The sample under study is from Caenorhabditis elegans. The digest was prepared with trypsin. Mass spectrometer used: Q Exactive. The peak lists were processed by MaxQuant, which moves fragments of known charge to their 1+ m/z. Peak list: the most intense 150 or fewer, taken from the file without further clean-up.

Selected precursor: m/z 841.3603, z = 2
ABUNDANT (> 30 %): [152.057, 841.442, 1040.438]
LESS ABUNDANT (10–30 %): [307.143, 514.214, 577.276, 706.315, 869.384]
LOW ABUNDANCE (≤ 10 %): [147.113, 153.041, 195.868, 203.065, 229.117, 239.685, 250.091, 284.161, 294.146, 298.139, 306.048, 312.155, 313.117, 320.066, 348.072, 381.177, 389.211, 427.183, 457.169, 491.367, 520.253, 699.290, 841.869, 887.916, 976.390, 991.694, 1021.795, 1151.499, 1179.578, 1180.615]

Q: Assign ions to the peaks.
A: 147.113 y1+, 203.065 int. DS, 229.117 int. ID, 284.161 a3+, 294.146 b3-H2O+, 307.143 y2+, 312.155 b3+, 427.183 b4+, 514.214 b5+, 520.253 y5+, 577.276 y6+, 699.290 b7+, 706.315 y7+, 869.384 y8+, 976.390 b9+, 1040.438 y10+, 1151.499 y11-NH3+

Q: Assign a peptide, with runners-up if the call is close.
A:
  [-17.0265]-QSIDSQGNYEGGGVC[+57.0215]K (99%)

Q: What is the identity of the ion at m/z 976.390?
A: The ion at m/z 976.390 is b9+, corresponding to the first 9 residues (QSIDSQGNY), charge 1+.